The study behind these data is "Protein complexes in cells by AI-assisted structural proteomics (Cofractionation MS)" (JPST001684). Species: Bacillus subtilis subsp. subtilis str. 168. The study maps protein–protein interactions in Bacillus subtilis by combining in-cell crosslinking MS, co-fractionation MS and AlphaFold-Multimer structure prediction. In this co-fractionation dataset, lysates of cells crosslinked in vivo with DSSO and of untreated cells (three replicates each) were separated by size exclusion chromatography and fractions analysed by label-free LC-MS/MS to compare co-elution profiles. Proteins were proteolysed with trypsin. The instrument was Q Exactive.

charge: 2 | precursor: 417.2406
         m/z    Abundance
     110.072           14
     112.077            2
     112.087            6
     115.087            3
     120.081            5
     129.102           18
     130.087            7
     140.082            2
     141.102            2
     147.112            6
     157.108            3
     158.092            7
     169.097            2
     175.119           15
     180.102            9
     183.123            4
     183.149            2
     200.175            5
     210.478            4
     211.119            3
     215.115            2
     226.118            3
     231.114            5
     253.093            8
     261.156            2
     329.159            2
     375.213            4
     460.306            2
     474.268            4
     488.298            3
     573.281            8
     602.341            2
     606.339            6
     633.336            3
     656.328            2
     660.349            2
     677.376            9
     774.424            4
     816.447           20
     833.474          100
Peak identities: 175.119 y(1); 606.339 y(5); 677.376 y(6); 375.213 b(3); 488.298 b(4); 602.341 b(5); 157.108 y(1)-H2O; 158.092 y(1)-NH3; 215.115 y(2)-NH3; 329.159 y(3)-NH3; 660.349 y(6)-NH3; 211.119 b(2)-NH3; 460.306 a(4); 833.474 precursor; 112.087 imm. R-NH3; 120.081 imm. F
Sequence: RAFLNGR (very high)
Formula: C36H60N14O9
Theoretical neutral mass: 832.4668 Da
Precursor mass error: -0.1 ppm
Bonds covered: 6 of 6
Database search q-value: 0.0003
From protein: tRNA modification GTPase MnmE (mnmE, P25811)
Species: Bacillus subtilis
Order not shown by the fragments: none